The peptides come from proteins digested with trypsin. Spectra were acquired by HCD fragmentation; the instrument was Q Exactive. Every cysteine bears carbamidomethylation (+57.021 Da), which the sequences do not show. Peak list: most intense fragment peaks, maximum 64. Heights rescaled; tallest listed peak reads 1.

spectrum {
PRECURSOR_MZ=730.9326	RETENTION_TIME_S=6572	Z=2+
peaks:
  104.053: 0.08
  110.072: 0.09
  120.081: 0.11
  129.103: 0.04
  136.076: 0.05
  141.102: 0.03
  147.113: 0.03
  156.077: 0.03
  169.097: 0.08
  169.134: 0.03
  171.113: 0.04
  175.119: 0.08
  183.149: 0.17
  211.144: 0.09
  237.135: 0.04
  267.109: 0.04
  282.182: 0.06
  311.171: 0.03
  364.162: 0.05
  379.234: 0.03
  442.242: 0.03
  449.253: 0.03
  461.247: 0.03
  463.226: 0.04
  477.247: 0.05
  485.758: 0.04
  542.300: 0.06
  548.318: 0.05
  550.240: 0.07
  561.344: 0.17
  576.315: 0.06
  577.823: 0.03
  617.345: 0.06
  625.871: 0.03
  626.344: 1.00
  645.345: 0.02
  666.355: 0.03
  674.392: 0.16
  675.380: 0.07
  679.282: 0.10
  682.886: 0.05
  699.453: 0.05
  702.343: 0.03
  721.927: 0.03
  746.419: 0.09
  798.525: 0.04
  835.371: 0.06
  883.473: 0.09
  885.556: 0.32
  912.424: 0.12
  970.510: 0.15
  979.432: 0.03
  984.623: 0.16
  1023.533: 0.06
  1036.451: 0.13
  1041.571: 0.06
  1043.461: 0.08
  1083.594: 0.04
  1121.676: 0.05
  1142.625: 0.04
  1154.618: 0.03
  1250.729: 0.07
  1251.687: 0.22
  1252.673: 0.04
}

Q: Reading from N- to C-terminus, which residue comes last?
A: Arginine, symbol R.

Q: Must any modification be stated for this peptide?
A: The answer is no.

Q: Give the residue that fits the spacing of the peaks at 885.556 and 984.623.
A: For a gap of 99.067, the match is valine (V), with residue mass 99.068.

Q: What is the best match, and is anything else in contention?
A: {"LPEHVSVQVVVVR": "confident"}

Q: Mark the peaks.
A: y8 885.556, a2 183.149, y10^2+ 561.344, y9 984.623, y12^2+ 674.392, b2 211.144, H immonium 110.072, y1 175.119, y11 1250.729, b5 576.315, y10 1121.676, b4 477.247, y6 699.453, PEH internal 364.162, a5 548.318, y7 798.525, y11^2+ 625.871, p-18^2+ 721.927, a4 449.253
Likely also present: TAIHTAAMDMLGGSGVESQCR, 3+, precursor 731.34. Ions: y4 550.240, b7 666.355, y5 679.282, y7 835.371, b9 912.424, y9 979.432, y10 1036.451, b10 1043.461